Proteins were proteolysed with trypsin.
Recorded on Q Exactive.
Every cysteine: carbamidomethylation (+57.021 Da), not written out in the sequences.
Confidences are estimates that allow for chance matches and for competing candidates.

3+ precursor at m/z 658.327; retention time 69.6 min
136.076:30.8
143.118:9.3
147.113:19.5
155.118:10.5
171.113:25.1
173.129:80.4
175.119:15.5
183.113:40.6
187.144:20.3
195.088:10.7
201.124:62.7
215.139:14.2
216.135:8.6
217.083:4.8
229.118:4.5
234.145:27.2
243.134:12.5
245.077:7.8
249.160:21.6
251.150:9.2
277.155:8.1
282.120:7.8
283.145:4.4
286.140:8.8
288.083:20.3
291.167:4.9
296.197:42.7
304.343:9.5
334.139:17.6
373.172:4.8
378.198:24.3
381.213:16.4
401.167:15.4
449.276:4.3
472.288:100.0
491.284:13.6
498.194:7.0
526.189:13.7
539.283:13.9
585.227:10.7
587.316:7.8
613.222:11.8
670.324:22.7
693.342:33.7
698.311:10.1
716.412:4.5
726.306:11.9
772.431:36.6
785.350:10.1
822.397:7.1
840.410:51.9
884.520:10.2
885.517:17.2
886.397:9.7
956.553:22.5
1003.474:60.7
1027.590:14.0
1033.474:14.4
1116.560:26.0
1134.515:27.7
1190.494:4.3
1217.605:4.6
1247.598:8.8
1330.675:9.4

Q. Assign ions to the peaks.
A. 143.118 is a2, 171.113 is b2, 175.119 is y1, 286.140 is b3, 288.083 is internal-GDD, 373.172 is a4, 401.167 is b4, 472.288 is y4, 587.316 is y5, 772.431 is y7, 885.517 is y8, 956.553 is y9, 1027.590 is y10, 1330.675 is y13

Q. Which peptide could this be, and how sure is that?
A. IGDDLEGDMAAIGKDPVTR
ID confidence: 99%

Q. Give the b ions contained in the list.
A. b2, b3 and b4.

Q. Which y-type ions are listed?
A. y1, y4, y5, y7, y8, y9, y10 and y13.

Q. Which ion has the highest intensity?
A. The peak at m/z 472.288 comes from y4, that is, the last 4 residues (PVTR), charge 1+.

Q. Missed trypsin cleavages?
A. 1 in total, after K14.